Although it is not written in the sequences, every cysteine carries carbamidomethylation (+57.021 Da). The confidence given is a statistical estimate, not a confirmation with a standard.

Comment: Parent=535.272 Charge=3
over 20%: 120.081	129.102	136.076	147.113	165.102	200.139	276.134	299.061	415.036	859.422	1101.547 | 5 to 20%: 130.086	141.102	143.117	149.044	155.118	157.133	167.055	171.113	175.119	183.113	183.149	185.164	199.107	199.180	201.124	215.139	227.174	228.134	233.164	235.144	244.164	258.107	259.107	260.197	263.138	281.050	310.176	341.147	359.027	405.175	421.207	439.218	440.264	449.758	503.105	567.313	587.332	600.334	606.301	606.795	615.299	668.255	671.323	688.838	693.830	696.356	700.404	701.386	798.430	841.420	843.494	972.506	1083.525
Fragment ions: 147.11 [y1 +K], 310.18 [y2 +Y], 439.22 [y3 +E], 567.31 [y4 +K], 696.36 [y5 +E], 859.42 [y6 +Y], 972.51 [y7 +I], 1101.55 [y8 +E], 615.30 [y9(2+) +Q], 688.84 [y10(2+) +F], 228.13 [b2 +NI], 129.10 [y1-H2O], 130.09 [y1-NH3], 421.21 [y3-H2O], 1083.53 [y8-H2O], 606.30 [y9-H2O(2+)], 606.80 [y9-NH3(2+)], 200.14 [a2], 258.11 [internal QE], 276.13 [internal FQ], 405.18 [internal FQE], 120.08 [Imm-F], 136.08 [Imm-Y]
Leading candidate: NIFQEIYEKEYK
How sure: near certain
Modifications: none; Calculated mass: 1602.7930 Da; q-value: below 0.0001; Protein: Isocitrate dehydrogenase [NADP] (A0A7M7GAJ9); Location: 293-304; Taxon: Nasonia vitripennis; Measured neutral mass: 1602.794 Da

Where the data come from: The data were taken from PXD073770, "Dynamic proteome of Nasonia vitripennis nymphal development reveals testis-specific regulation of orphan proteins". The sample was sourced from Nasonia vitripennis. Proteins were subjected to digestion with trypsin. MS instrument: Q Exactive HF.